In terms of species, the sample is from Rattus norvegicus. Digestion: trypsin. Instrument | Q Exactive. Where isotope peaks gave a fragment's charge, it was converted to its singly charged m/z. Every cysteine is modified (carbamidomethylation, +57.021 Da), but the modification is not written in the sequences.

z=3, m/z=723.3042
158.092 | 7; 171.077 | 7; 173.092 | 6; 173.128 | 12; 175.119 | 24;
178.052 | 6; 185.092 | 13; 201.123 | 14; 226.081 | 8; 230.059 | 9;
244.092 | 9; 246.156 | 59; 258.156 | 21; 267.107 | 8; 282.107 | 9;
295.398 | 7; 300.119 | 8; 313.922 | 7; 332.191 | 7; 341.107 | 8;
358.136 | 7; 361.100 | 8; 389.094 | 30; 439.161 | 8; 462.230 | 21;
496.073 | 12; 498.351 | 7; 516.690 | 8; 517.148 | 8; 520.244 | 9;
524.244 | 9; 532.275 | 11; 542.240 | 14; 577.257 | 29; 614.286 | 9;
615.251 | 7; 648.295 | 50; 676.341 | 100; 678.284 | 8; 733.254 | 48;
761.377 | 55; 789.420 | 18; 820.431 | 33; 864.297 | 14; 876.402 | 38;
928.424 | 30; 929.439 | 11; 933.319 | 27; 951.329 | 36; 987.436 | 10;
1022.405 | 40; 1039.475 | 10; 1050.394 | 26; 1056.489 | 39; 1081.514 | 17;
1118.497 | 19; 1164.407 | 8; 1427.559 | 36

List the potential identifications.
GDRCEDMSVNQDLADTDAR, probability 99%

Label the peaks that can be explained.
ion	m/z
y2	246.156
y7	761.377
y6	648.295
b6	733.254
a9	1022.405
y8	876.402
b8	951.329
y5	577.257
b8-H2O	933.319
b9	1050.394
y1	175.119
y4	462.230
y10	1118.497
b7	864.297
y9-NH3	987.436
internal-QD	244.092
y1-NH3	158.092
internal-NQD	358.136